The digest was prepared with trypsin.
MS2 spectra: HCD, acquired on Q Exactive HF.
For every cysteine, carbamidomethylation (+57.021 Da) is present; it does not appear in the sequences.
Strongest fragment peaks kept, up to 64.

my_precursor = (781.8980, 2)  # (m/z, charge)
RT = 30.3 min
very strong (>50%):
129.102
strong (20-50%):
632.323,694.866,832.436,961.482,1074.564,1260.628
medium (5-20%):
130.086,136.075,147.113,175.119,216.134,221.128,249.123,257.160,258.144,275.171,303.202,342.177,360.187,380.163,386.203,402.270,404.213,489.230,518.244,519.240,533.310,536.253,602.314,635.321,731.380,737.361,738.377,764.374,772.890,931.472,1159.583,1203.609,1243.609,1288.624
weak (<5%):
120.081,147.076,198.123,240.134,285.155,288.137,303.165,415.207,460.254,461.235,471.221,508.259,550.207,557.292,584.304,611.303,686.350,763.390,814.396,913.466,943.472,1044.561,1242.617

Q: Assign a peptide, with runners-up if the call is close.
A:
* SSKGELETVLDEQK, 99%

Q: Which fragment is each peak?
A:
147.113  y1
275.171  y2
404.213  y3
519.240  y4
632.323  y5
832.436  y7
961.482  y8
1074.564  y9
1203.609  y10
1260.628  y11
694.866  y12^2+
738.377  y13^2+
303.165  b3
360.187  b4
489.230  b5
602.314  b6
931.472  b9
1044.561  b10
1159.583  b11
1288.624  b12
129.102  y1-H2O
130.086  y1-NH3
257.160  y2-H2O
258.144  y2-NH3
386.203  y3-H2O
943.472  y8-H2O
1242.617  y11-H2O
1243.609  y11-NH3
686.350  y12-NH3^2+
285.155  b3-H2O
342.177  b4-H2O
471.221  b5-H2O
584.304  b6-H2O
814.396  b8-H2O
913.466  b9-H2O
147.076  a2
461.235  a5
772.890  precursor-H2O^2+
198.123  int. SK-H2O
216.134  int. SK

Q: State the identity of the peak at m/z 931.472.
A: m/z 931.472, ion b9, the first 9 residues (SSKGELETV), charge 1+.

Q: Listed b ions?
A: b3, b4, b5, b6, b9, b10, b11 and b12.

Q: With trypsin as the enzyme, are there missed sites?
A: 1 missed, following K3.